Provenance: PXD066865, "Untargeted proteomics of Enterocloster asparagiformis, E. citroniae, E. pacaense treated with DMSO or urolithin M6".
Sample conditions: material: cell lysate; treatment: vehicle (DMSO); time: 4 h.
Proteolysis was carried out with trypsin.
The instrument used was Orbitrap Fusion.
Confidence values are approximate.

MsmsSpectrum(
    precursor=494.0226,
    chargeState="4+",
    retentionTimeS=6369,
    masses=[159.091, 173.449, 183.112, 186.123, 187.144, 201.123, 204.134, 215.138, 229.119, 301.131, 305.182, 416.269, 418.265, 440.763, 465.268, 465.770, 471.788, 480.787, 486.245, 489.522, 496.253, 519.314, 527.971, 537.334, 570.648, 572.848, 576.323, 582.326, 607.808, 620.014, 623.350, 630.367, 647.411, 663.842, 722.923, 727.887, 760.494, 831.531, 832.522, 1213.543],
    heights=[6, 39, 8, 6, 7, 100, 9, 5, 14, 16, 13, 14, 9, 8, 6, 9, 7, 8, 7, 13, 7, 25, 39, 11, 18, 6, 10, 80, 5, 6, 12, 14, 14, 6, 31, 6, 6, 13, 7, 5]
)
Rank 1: DLYHGKDALEALKTLTGK
Certainty: low
Runners-up: DLYHGKDAIEALKTLTGK, low
The I/L forms fit the peaks equally well.
Peak labels (top candidate): 186.123 is y2-H2O, 187.144 is internal TL-CO, 201.123 is a2, 204.134 is y2, 215.138 is internal TL, 229.119 is b2, 301.131 is internal YH, 305.182 is y3, 416.269 is y8^2, 418.265 is y4, 465.268 is y17^4, 471.788 is y9-H2O^2, 480.787 is y9^2, 486.245 is internal YHGK, 489.522 is precursor-H2O^4, 519.314 is y5, 527.971 is y15^3, 537.334 is y10^2, 572.848 is y11^2, 582.326 is y16^3, 620.014 is y17^3, 630.367 is y12^2, 647.411 is y6, 663.842 is b12^2, 722.923 is y14^2, 727.887 is b13^2, 760.494 is y7, 831.531 is y8